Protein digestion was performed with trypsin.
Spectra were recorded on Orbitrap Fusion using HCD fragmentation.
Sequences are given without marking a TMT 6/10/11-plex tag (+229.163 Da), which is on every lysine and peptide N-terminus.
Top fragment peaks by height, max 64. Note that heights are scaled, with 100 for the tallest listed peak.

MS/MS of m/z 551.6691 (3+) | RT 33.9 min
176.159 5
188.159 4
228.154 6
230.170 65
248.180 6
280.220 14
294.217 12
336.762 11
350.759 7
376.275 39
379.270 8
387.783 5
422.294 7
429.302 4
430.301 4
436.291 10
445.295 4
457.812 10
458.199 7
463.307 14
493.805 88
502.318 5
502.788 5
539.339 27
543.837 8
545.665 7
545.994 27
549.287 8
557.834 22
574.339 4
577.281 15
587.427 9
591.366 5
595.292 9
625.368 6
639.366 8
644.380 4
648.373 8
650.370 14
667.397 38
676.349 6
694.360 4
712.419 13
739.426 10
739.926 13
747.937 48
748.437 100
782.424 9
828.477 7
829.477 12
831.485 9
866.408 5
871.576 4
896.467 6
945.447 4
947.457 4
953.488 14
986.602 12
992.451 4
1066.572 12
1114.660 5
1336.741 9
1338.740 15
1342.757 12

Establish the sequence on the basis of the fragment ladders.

The 3+ precursor at m/z 551.6691 corresponds to a neutral mass of 1651.985 Da.

y series (read from the C-terminus; start 19.018, water plus a proton):
y1 376.275: +357.257 = K(+229.16)
y2 539.339: +163.064 = Y
y3 667.397: +128.058 = Q
y4 782.424: +115.027 = D
y5 896.467: +114.043 = N
y6 953.488: +57.021 = G
y7 1066.572: +113.084 = L/I
MH+ exceeds the last y ion by 586.42, corresponding to K(+229.16) with the terminal +229.16

Series: b; read from: N-terminus; start: a proton (1.007):
b1 587.427: +586.420 = K(+229.16) with the terminal +229.16
b ion 871.576: +284.149 = a gap (could be Q + R, in either order)
b ion 986.602: +115.026 = D
b ion 1114.660: +128.058 = Q
From the final b ion to the whole peptide (MH+ minus water): 520.32 = a gap (could be K(+229.16) + Y, in either order)

Record: peptide KLGNDQYK, matched; mass 1651.987 Da, calculated. The masses do not tell L from I, so that choice is not read from the ladders.

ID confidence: 0.99
Peaks accounted for:
376.28,y1
539.34,y2
667.40,y3
782.42,y4
896.47,y5
953.49,y6
1066.57,y7
587.43,b1
294.22,b1 2+
350.76,b2 2+
379.27,b3 2+
871.58,b4
436.29,b4 2+
986.60,b5
493.81,b5 2+
1114.66,b6
557.83,b6 2+
639.37,b7 2+
650.37,y3-NH3
545.67,parent-H2O 3+
545.99,parent-NH3 3+
230.17,intact tag